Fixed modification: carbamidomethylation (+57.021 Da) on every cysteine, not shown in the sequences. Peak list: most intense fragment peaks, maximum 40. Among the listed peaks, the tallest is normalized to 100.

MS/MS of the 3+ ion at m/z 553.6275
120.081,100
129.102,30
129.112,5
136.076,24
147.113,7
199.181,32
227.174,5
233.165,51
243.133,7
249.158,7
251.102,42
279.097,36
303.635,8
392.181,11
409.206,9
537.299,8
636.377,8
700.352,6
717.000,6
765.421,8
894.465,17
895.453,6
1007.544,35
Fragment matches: imm. F = 120.081; y1-H2O = 129.102; imm. Y = 136.076; y1 = 147.113; internal-LL-CO = 199.181; internal-LL = 227.174; a2 = 233.165; internal-LE = 243.133; internal-DY-CO = 251.102; internal-DY = 279.097; y3-NH3 = 392.181; y3 = 409.206; y4 = 537.299; y5 = 636.377; b6 = 765.421; b7 = 894.465; y8 = 1007.544
Matches:
1) FIDYLLEEVKFDK [firm]
Protein: LysR family transcriptional regulator (IGS65_002195, A0AAX1K3G5)
Location: 290-302
Species: Streptococcus mutans
Measured neutral mass: 1657.861 Da
Order not fixed by the main ion series: F1-L5, F11-D12

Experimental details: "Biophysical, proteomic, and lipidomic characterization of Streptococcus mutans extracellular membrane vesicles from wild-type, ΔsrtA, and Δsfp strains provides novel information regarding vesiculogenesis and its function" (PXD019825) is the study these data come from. The biological source of the sample is Streptococcus mutans serotype C. Streptococcus mutans wild type and deletion mutants of sortase A and the 4'-phosphopantetheinyl transferase Sfp were compared. These runs are the proteomes of cytoplasmic membrane preparations from each strain. The design tests how the gene deletions change the membrane proteome. Recorded for this sample: material: cytoplasmic membrane; medium: Terleckyj defined medium; genotype: sfp deletion. enzyme=trypsin. Which instrument? Q Exactive HF.